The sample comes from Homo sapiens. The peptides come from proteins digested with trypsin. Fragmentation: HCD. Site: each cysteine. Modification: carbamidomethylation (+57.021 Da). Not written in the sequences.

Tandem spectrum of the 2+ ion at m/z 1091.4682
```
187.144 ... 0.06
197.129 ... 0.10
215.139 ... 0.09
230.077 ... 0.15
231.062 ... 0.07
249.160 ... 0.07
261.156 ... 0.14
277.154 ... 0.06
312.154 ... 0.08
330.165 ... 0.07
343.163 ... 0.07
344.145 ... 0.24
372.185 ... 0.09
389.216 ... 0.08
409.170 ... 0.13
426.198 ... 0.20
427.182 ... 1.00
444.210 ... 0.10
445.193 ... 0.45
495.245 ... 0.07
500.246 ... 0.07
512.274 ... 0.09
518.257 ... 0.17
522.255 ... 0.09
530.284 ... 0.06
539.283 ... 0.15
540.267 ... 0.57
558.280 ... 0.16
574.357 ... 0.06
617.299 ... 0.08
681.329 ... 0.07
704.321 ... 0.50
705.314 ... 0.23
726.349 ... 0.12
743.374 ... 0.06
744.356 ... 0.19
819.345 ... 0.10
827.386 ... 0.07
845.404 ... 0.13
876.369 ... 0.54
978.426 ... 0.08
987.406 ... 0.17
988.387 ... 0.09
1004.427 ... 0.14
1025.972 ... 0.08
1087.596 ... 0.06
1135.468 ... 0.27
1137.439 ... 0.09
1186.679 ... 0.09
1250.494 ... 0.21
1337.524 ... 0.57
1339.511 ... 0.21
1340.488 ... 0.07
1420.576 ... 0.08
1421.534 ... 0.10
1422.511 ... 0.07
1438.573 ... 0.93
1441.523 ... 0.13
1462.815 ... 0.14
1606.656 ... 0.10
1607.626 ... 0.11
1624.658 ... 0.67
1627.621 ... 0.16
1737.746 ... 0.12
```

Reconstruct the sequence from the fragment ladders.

For precursor m/z 1091.4682 and charge 2+: neutral mass 2180.922 Da.

y ions, from the C-terminus, starting at water plus a proton (19.018):
y2 261.156: +242.138 = a mass that would fit E + L/I, or K + N
y3 389.216: +128.060 = Q
y4 518.257: +129.041 = E
y? 704.321: +186.064 = a mass that would fit W, or A + D, or E + G
y? 819.345: +115.024 = D
y? 876.369: +57.024 = G
y? 1004.427: +128.058 = Q
y? 1135.468: +131.041 = M
y? 1250.494: +115.026 = D
y? 1337.524: +87.030 = S
y? 1438.573: +101.049 = T
y? 1624.658: +186.085 = W
y? 1737.746: +113.088 = L/I
The gap from the last y ion to the whole peptide (MH+) is 444.18, which corresponds to an unassigned stretch

b series read N-terminus first; origin at a proton (1.007):
b2 231.062: +230.055 = tentatively D + D
b3 344.145: +113.083 = L/I
b4 445.193: +101.048 = T
b5 558.280: +113.087 = L/I
b6 744.356: +186.076 = W
b7 845.404: +101.048 = T

These singly charged ions give only part of the sequence: <gap 230.055>LTLWTSDMQGD<gap 186.064>EQ<gap 242.138>. Any L could be I.

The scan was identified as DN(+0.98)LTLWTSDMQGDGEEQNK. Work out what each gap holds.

- DN(+0.98): calculated 230.054, observed 230.055
- GE: calculated 186.064, observed 186.064
- NK: calculated 242.138, observed 242.138
Peptide mass: 2180.917 Da (calculated).

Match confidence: high
Peak annotations:
261.156	y2
389.216	y3
518.257	y4
704.321	y6
819.345	y7
876.369	y8
1004.427	y9
1135.468	y10
1250.494	y11
1337.524	y12
1438.573	y13
1624.658	y14
1737.746	y15
231.062	b2
344.145	b3
445.193	b4
558.280	b5
744.356	b6
845.404	b7
372.185	y3-NH3
500.246	y4-H2O
987.406	y9-NH3
1420.576	y13-H2O
1606.656	y14-H2O
1607.626	y14-NH3
427.182	b4-H2O
540.267	b5-H2O
726.349	b6-H2O
827.386	b7-H2O
530.284	a5
187.144	internal LT-CO
197.129	internal LT-H2O
215.139	internal LT
230.077	internal GDG
312.154	internal N(+0.98)LT-H2O
330.165	internal N(+0.98)LT